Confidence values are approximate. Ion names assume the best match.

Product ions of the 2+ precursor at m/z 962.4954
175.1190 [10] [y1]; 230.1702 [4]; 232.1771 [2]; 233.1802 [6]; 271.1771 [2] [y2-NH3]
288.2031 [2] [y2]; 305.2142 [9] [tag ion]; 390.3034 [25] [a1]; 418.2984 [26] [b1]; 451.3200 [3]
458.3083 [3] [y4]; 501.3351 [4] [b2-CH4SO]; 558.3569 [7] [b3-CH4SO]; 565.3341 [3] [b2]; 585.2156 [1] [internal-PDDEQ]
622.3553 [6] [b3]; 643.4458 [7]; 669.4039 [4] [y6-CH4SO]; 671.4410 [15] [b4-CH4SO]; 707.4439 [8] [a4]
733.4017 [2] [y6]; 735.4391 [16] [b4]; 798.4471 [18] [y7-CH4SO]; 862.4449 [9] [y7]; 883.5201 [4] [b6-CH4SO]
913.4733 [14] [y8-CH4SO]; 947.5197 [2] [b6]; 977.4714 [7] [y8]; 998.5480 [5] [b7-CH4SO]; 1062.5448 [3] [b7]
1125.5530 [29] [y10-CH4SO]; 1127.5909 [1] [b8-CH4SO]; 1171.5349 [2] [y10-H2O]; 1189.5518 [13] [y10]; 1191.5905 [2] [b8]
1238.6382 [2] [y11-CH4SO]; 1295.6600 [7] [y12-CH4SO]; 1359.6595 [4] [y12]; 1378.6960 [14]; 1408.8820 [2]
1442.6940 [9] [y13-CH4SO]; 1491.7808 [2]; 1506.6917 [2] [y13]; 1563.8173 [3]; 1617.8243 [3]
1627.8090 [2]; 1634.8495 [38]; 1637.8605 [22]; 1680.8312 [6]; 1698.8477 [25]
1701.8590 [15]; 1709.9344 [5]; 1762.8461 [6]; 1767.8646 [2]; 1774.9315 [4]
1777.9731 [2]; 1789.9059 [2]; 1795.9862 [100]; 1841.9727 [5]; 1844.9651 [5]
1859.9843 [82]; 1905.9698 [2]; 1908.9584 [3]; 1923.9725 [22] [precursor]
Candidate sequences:
1. [+304.2071]-IM[+15.9949]GIPDDEQM[+15.9949]GLLR (prob. 99%)
PTMs: a TMTpro tag on the N-terminus, oxidation on M2 and oxidation on M10
Monoisotopic mass: 1922.9766 Da
Explained intensity: 45%
Backbone bonds with an ion: 10 of 13
Source protein: Myosin-9 (MYH9, A0A9F2QYK1)
Protein positions: 328-341
Organism: Python bivittatus
Observed mass: 1922.976 Da

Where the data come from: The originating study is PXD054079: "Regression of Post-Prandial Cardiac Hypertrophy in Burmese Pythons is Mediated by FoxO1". Taxonomy: Python bivittatus. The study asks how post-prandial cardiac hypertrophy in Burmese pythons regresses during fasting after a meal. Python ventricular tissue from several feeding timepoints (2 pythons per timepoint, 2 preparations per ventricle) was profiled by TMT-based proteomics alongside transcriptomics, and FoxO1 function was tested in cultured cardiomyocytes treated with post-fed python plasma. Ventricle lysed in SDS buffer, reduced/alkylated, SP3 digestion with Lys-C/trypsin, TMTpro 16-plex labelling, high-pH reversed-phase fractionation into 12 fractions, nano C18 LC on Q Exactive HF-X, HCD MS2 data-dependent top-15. Sample conditions: material: heart ventricle tissue; mixed: pooled feeding timepoints (TMT multiplex). Proteolysis was carried out with trypsin. Source instrument: Q Exactive HF-X. Fragment peaks have been charge-reduced to 1+ wherever their charge could be determined.